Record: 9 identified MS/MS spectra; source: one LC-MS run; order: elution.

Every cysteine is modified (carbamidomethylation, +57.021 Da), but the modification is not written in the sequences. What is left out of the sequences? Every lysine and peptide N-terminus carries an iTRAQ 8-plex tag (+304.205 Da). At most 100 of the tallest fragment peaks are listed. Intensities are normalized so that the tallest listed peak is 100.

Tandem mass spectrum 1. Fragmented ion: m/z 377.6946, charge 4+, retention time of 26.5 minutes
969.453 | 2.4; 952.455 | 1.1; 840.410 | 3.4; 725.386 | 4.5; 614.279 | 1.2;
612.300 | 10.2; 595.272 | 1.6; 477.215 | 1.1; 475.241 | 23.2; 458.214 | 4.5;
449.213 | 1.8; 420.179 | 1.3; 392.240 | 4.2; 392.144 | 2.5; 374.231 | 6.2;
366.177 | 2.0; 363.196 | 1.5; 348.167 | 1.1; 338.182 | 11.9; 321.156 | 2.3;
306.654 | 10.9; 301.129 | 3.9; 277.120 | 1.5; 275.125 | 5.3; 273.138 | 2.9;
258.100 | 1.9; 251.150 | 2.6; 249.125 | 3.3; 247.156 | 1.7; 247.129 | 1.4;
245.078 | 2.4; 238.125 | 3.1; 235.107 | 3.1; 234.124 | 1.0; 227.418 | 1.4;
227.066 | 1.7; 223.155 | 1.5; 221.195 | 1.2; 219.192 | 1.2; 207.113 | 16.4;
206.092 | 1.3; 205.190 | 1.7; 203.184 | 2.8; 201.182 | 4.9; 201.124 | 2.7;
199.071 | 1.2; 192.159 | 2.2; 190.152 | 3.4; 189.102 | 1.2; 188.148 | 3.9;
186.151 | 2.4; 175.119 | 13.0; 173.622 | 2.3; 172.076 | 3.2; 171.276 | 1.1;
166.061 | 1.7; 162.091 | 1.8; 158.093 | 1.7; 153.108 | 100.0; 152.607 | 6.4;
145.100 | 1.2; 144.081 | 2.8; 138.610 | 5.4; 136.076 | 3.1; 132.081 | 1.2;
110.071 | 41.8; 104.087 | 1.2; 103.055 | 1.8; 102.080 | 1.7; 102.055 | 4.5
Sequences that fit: {"SFEDIHHYR": "secure, 99%"}
Protein match: KRAS proto-onco, GTPase (KRAS, A0A8C2SJX5)
Location: 291-299
Order not shown by the fragments: S1-F2
Assigned peaks: {"Imm-E": 102.055, "Imm-H": 110.071, "Imm-Y": 136.076, "y1-NH3": 158.093, "y1": 175.119, "y3²⁺": 238.125, "y4²⁺": 306.654, "y2-NH3": 321.156, "y2": 338.182, "y5²⁺": 363.196, "int(DIH)": 366.177, "int(FED)": 392.144, "y3-NH3": 458.214, "y3": 475.241, "y4-NH3": 595.272, "y4": 612.300, "y5": 725.386, "y6": 840.410, "y7": 969.453}

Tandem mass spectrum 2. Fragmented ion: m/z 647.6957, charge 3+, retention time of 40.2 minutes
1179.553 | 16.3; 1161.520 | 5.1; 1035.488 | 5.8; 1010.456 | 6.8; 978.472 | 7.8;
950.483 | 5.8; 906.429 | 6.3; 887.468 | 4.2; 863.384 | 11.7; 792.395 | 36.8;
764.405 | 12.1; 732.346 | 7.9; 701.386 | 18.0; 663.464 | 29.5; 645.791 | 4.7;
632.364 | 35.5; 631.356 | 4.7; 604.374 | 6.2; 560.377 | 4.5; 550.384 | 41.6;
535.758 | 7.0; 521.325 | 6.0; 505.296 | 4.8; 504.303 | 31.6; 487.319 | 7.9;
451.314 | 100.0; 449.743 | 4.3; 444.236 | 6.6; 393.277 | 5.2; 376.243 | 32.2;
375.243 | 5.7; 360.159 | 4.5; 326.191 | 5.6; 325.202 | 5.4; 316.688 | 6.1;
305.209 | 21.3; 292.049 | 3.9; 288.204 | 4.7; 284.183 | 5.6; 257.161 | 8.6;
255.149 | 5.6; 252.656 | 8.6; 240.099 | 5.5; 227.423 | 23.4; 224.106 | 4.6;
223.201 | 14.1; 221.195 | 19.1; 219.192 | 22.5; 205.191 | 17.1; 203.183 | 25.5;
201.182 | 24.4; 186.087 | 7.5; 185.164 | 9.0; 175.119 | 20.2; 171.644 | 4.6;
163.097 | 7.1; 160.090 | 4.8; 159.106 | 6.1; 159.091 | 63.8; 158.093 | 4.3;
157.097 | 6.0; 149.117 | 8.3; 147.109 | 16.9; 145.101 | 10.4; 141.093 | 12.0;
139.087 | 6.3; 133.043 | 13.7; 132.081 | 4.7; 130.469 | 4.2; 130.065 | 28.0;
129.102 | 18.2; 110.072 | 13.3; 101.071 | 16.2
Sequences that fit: {"AQQCWGSGVLVK": "secure, 99%"}
Protein match: DNA polymerase delta subunit 2 (POLD2, A0A8C2NE40)
Location: 132-143
Order not shown by the fragments: S7-G8
Assigned peaks: {"Imm-Q": 101.071, "int(GV-CO)": 129.102, "Imm-C(cam)": 133.043, "int(GV)": 157.097, "Imm-W": 159.091, "cleaved tag": 305.209, "b1": 376.243, "y1": 451.314, "b2": 504.303, "y2": 550.384, "a3": 604.374, "b3": 632.364, "y3": 663.464, "b4": 792.395, "b5": 978.472, "b6": 1035.488, "b8-H2O": 1161.520, "b8": 1179.553}

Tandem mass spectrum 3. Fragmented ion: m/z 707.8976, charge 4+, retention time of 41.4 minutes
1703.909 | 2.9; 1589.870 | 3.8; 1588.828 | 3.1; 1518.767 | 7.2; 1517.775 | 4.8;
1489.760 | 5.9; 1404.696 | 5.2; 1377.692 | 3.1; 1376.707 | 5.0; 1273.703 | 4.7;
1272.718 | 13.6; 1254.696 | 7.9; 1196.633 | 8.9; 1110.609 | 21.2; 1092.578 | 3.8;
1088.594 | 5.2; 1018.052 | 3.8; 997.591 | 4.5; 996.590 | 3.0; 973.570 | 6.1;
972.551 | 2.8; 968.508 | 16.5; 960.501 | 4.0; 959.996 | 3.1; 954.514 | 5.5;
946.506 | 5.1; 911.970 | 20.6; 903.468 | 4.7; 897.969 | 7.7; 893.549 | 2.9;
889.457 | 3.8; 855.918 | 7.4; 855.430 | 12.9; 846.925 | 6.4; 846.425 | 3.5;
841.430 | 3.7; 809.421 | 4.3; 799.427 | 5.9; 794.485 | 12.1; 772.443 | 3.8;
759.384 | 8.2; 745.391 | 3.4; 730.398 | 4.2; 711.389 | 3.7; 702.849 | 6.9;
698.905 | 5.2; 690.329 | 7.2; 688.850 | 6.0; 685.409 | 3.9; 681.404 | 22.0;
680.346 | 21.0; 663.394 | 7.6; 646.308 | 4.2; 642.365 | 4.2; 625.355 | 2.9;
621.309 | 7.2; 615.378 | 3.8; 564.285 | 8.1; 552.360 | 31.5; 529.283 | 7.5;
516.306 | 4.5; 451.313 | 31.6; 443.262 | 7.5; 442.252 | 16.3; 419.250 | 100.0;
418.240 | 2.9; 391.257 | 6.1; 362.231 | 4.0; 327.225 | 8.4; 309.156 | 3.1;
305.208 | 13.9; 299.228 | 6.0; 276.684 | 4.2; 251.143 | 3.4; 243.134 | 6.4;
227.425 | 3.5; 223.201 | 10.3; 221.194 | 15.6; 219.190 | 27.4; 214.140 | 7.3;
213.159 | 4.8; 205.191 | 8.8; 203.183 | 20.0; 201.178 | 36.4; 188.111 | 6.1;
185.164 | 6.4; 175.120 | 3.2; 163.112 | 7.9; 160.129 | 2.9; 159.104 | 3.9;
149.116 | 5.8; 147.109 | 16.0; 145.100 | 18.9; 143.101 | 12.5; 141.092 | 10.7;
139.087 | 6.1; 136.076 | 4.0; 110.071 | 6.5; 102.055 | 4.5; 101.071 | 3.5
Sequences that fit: {"NPPNQSSNERPPSLLVIETK": "probable, 90%"}
Order not shown by the fragments: P3-S13
Assigned peaks: {"Imm-Q": 101.071, "Imm-E": 102.055, "y2²⁺": 276.684, "cleaved tag": 305.208, "a1": 391.257, "b1": 419.250, "y1": 451.313, "b2": 516.306, "y2": 552.360, "y3-H2O": 663.394, "y3": 681.404, "y4": 794.485, "b13-H2O²⁺": 846.425, "b13-NH3²⁺": 846.925, "b13²⁺": 855.430, "y5": 893.549, "b14-NH3²⁺": 903.468, "b14²⁺": 911.970, "b15-NH3²⁺": 959.996, "b15-NH3²⁺ iso1": 960.501, "b15²⁺": 968.508, "b16²⁺": 1018.052, "y19-H2O²⁺": 1196.633}

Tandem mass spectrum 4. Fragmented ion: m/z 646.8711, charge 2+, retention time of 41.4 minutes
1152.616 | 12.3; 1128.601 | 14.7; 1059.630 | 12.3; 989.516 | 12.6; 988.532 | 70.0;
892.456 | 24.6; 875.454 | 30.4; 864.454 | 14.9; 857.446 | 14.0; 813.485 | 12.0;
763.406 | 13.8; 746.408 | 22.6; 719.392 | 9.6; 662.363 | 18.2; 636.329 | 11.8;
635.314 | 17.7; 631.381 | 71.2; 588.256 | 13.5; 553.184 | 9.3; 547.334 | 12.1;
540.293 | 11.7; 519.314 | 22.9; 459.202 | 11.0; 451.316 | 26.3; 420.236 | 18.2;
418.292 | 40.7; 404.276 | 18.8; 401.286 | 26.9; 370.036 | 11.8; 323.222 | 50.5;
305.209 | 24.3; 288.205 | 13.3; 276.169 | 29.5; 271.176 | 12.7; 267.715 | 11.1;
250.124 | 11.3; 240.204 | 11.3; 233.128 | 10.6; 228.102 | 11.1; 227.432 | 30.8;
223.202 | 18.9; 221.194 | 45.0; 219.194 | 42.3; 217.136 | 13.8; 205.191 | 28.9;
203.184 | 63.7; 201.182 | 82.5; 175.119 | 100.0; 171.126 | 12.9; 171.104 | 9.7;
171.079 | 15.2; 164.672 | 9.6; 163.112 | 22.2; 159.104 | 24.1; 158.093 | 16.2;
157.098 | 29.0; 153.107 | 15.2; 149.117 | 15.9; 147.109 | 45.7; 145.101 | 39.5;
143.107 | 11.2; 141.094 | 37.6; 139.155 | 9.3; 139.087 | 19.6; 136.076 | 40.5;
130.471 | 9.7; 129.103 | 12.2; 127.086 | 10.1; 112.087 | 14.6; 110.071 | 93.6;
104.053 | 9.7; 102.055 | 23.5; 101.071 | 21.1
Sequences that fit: {"LEDTEILR": "secure, 99%"}
Order not shown by the fragments: none
Assigned peaks: {"Imm-E": 102.055, "Imm-R-NH3": 112.087, "y1-NH3": 158.093, "y1": 175.119, "y2-NH3": 271.176, "y2": 288.205, "y3": 401.286, "b1": 418.292, "b2": 547.334, "y5": 631.381, "b3": 662.363, "y6": 746.408, "b4": 763.406, "y7-H2O": 857.446, "y7": 875.454, "b5": 892.456}

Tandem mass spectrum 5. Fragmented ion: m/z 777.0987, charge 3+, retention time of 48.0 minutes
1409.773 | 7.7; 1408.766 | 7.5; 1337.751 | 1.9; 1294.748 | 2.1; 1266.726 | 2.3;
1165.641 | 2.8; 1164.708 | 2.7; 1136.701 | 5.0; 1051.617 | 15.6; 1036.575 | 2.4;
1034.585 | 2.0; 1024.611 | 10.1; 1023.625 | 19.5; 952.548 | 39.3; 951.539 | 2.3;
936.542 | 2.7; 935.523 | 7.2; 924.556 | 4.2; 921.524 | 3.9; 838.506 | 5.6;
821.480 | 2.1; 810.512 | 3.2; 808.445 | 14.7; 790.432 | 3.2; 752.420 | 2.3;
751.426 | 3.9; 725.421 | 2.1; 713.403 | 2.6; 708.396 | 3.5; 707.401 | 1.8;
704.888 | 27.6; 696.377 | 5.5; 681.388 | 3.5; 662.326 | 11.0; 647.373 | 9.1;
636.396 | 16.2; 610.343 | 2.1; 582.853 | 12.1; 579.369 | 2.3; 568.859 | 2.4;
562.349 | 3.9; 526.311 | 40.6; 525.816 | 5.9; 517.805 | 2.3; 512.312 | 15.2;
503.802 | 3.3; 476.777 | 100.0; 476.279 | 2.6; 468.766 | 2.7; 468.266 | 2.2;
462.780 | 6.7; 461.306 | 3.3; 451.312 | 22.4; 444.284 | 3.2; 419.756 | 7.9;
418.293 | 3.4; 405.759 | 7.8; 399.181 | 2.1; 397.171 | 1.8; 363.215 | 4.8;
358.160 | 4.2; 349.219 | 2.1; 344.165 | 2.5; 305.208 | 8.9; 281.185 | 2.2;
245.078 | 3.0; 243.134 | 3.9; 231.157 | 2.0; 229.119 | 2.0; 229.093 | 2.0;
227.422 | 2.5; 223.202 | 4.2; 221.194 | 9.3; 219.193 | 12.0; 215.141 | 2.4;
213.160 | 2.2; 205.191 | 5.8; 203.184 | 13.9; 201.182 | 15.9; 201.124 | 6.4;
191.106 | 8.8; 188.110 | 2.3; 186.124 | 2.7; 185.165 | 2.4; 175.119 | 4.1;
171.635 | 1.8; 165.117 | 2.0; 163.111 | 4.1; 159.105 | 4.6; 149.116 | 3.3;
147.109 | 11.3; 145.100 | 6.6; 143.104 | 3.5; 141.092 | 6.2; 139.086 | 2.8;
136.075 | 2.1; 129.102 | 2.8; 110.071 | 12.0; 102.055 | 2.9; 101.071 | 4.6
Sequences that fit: {"RYTLNVLEDLGDGQK": "secure, 99%"}
Protein match: Plastin-3 (PLS3, A0A452F6N4)
Location: 513-527
Order not shown by the fragments: Y2-T3
Assigned peaks: {"Imm-Q": 101.071, "Imm-E": 102.055, "Imm-Y": 136.075, "int(VL-CO)": 185.165, "int(DL-CO)": 201.124, "int(VL)": 213.160, "int(DL)": 229.119, "b1²⁺": 231.157, "int(LE)": 243.134, "int(LED)": 358.160, "b3²⁺": 363.215, "b4²⁺": 419.756, "y1": 451.312, "b5-NH3²⁺": 468.266, "b5²⁺": 476.777, "b6²⁺": 526.311, "y2-NH3": 562.349, "y2": 579.369, "b7²⁺": 582.853, "y3": 636.396, "b8²⁺": 647.373, "b9-NH3²⁺": 696.377, "b9²⁺": 704.888, "b3-NH3": 708.396, "b3": 725.421, "y4": 751.426, "b10-H2O²⁺": 752.420, "y5-H2O": 790.432, "y5": 808.445, "a4": 810.512, "b4-NH3": 821.480, "b4": 838.506, "y6": 921.524, "a5": 924.556, "b5-NH3": 935.523, "b5": 952.548, "a6": 1023.625, "b6-NH3": 1034.585, "b6": 1051.617, "a7": 1136.701, "b7": 1164.708, "b9": 1408.766, "b9 iso1": 1409.773}

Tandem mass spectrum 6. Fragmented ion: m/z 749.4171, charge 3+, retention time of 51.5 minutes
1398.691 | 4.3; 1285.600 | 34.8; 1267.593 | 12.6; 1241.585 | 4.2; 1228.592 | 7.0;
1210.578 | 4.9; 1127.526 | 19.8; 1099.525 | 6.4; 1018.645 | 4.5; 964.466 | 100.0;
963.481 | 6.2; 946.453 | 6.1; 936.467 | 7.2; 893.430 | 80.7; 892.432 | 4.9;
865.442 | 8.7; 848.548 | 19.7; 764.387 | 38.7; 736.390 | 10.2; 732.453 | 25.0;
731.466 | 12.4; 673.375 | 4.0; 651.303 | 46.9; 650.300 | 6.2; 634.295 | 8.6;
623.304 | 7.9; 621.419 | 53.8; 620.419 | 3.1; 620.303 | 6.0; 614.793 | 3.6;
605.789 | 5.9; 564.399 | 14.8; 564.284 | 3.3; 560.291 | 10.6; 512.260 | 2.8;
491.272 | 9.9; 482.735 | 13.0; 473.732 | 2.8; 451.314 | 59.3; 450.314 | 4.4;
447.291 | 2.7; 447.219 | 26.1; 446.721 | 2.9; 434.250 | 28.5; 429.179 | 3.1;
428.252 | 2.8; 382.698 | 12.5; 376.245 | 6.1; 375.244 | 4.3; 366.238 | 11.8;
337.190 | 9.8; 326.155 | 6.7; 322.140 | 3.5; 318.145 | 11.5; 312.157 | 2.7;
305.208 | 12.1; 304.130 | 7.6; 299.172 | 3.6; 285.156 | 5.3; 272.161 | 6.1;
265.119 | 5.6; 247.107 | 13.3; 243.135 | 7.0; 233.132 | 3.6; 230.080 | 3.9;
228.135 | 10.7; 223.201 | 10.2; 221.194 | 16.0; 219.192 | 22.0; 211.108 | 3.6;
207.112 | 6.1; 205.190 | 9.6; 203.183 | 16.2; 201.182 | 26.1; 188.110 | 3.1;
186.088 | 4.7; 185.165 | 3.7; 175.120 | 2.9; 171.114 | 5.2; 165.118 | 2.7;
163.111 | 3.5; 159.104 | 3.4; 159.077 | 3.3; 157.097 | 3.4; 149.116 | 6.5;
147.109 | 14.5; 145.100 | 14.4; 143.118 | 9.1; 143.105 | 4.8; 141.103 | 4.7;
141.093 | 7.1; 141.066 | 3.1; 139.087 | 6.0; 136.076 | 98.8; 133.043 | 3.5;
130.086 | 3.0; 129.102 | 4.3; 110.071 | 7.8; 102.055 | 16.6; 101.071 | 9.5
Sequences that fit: {"EGCLEAYTGIVQGLK": "secure, 99%"}
Protein match: Importin subunit beta-1 (KPNB1, A0A452ENC7)
Location: 763-777
Order not shown by the fragments: none
Assigned peaks: {"Imm-Q": 101.071, "Imm-E": 102.055, "Imm-C(cam)": 133.043, "Imm-Y": 136.076, "int(TG-H2O)": 141.066, "int(GI-CO)": 143.118, "int(TG)": 159.077, "int(GI)": 171.114, "int(QG)": 186.088, "int(VQ)": 228.135, "int(YT-H2O)": 247.107, "int(YT)": 265.119, "int(TGI)": 272.161, "int(VQG)": 285.156, "int(QGL)": 299.172, "int(YTG-H2O)": 304.130, "int(YTG)": 322.140, "y4²⁺": 375.244, "b1": 434.250, "y1": 451.314, "b2": 491.272, "y2": 564.399, "y3": 621.419, "a3": 623.304, "b3": 651.303, "y4-H2O": 731.466, "y4-NH3": 732.453, "a4": 736.390, "b4": 764.387, "y5": 848.548, "b5": 893.430, "a6": 936.467, "b6-H2O": 946.453, "b6": 964.466, "y7": 1018.645, "b7": 1127.526, "b8-H2O": 1210.578, "b8": 1228.592, "b9-H2O": 1267.593, "b9": 1285.600, "b10": 1398.691}

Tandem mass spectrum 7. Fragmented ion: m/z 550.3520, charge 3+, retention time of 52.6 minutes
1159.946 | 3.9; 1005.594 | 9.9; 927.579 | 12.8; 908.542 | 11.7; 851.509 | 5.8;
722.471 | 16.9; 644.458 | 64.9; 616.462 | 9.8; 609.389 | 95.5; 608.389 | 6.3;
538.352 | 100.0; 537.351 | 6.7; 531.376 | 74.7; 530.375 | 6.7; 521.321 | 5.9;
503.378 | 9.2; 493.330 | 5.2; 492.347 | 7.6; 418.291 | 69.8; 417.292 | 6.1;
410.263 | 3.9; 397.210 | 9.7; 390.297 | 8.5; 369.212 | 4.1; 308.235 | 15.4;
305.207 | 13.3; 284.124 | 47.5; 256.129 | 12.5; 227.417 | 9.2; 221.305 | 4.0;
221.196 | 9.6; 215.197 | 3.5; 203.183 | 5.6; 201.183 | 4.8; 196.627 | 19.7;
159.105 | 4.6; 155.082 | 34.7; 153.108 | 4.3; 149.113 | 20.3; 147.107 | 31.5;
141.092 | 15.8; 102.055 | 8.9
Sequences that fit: {"ILLEGPGTLK": "secure, 98%"}
Order not shown by the fragments: E4-G5, G7-K10
Assigned peaks: {"Imm-E": 102.055, "int(PGT)": 256.129, "int(EGP)": 284.124, "int(PGTL)": 369.212, "a1": 390.297, "y5²⁺": 410.263, "b1": 418.291, "a2": 503.378, "b2": 531.376, "a3": 616.462, "b3": 644.458, "y4": 722.471, "b6": 927.579, "y7": 1005.594}

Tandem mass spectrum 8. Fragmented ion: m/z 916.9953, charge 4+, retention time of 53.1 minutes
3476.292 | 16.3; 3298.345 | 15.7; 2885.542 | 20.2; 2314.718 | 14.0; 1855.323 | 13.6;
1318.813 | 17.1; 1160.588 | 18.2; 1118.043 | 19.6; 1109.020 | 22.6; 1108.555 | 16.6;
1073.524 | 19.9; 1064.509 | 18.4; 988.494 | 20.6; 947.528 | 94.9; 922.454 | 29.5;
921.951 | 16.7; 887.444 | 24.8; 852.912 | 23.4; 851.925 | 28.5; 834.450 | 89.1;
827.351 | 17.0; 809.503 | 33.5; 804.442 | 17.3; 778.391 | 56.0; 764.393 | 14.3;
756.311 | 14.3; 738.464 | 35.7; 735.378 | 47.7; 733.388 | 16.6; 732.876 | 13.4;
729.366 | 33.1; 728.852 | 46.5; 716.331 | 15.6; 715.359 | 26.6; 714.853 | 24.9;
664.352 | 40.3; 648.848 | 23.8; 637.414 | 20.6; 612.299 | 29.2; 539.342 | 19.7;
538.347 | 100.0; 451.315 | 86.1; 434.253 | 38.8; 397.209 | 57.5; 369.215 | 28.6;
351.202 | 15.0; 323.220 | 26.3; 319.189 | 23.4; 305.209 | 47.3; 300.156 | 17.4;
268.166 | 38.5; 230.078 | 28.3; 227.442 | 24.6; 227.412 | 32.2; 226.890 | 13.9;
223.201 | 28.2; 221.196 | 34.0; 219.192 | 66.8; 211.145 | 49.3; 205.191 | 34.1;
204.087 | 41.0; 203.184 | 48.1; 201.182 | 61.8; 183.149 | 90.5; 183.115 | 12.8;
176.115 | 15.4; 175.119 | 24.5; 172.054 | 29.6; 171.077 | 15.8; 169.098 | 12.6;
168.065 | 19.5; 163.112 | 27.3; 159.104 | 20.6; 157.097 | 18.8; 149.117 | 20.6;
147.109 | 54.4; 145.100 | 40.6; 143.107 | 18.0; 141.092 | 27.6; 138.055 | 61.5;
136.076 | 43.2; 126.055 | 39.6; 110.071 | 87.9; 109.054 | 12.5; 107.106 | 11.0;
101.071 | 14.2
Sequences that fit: {"ETEAVIPDHCVFASNTSALPIGEIATVSK": "probable, 90%"}
Order not shown by the fragments: T2-E3, P7-H9, S14-L19, P20-I24
Assigned peaks: {"Imm-H": 110.071, "int(PIG)": 268.166, "int(EAV)": 300.156, "int(SALP)": 369.215, "int(PIGE)": 397.209, "b1": 434.253, "y1": 451.315, "y2": 538.347, "y3": 637.414, "b9²⁺": 648.848, "b3": 664.352, "b10²⁺": 728.852, "b4": 735.378, "y4": 738.464, "int(PDHCVF)": 756.311, "b11²⁺": 778.391, "y5": 809.503, "b5": 834.450, "b12²⁺": 851.925, "b13²⁺": 887.444, "b14-H2O²⁺": 921.951, "b14-H2O²⁺ iso1": 922.454, "b6": 947.528, "b17-NH3²⁺": 1073.524, "b18-H2O²⁺": 1108.555, "b18-NH3²⁺": 1109.020, "y10": 1318.813}

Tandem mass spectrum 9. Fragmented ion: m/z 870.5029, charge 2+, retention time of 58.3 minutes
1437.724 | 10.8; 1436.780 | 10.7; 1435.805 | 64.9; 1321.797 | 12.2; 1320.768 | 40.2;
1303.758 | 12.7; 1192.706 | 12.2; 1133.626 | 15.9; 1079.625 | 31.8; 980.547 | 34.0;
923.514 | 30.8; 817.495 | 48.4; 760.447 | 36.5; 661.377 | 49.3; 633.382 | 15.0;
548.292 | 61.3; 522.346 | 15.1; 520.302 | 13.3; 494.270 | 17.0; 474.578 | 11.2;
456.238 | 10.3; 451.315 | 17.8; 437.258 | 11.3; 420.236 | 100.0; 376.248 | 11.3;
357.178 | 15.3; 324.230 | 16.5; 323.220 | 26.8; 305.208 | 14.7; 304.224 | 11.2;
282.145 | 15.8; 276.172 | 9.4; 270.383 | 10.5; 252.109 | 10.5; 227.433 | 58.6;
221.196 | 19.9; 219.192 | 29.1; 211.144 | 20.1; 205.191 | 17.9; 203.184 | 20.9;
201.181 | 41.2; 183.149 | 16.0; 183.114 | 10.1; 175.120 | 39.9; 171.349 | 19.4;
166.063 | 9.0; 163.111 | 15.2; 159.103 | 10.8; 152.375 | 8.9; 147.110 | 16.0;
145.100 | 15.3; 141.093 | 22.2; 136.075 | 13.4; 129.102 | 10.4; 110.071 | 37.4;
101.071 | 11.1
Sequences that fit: {"DQLVYPLLAFTR": "secure, 99%"}
Order not shown by the fragments: P6-L8, A9-F10
Assigned peaks: {"Imm-Q": 101.071, "Imm-Y": 136.075, "y1": 175.120, "int(PL-CO)": 183.149, "int(PL)": 211.144, "y2": 276.172, "int(PLL)": 324.230, "b1": 420.236, "y4": 494.270, "a2": 520.302, "b2": 548.292, "a3": 633.382, "b3": 661.377, "b4": 760.447, "y7": 817.495, "b5": 923.514, "y8": 980.547, "y9": 1079.625, "y10": 1192.706, "y11-NH3": 1303.758, "y11": 1320.768}

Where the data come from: The sample was taken from Capra hircus. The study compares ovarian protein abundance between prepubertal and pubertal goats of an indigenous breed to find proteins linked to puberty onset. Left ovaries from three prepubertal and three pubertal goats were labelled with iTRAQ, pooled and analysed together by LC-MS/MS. Recorded for this sample: strain: Anhui white goat; material: ovary; itraq mix: prepubertal and pubertal ovaries. Digested with trypsin. The mass spectrometer was Q Exactive HF.